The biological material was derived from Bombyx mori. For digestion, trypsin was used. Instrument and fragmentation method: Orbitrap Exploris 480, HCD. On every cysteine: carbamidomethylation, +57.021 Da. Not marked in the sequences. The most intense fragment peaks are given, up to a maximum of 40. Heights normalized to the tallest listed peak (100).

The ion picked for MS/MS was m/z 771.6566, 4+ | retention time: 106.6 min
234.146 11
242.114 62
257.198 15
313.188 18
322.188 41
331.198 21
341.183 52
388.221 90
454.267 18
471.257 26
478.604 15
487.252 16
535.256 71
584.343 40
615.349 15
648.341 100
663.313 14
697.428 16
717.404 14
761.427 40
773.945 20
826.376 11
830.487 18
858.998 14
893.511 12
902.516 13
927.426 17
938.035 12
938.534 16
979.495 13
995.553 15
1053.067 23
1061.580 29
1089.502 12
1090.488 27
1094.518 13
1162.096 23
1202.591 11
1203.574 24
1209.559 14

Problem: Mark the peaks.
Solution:
234.15 y2 +SK
331.20 y3 +P
388.22 y4 +G
535.26 y5 +M[Oxidation]
648.34 y6 +L
761.43 y7 +L
979.50 y8 +W[Dioxidation]
1094.52 y9 +D
1209.56 y10 +D
487.25 b4
615.35 b5 +K
717.40 b13^2+
478.60 b13^3+
773.95 b14^2+ +L
830.49 b15^2+ +L
859.00 b16^2+ +G
902.52 b17^2+ +S
938.04 b18^2+ +A
995.55 b19^2+ +D
1053.07 b20^2+ +D
1162.10 b21^2+ +W[Dioxidation]
313.19 y3-18
471.26 y5-64
584.34 y6-64
697.43 y7-64
893.51 b17-18^2+
242.11 int(GPS)
257.20 int(KK)
938.53 b18^2+ M+1

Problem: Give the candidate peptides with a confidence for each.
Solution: DDKKKPVALLMHGLLGSADDW[Dioxidation]LLM[Oxidation]GPSK 0.90

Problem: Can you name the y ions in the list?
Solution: y2, y3, y4, y5, y6, y7, y8, y9 and y10.

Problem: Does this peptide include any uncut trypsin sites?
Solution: The chain stayed uncut after K3 and K4, which makes 2.

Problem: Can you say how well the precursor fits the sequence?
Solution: With a calculated m/z of 771.6531, the error comes to +4.6 ppm.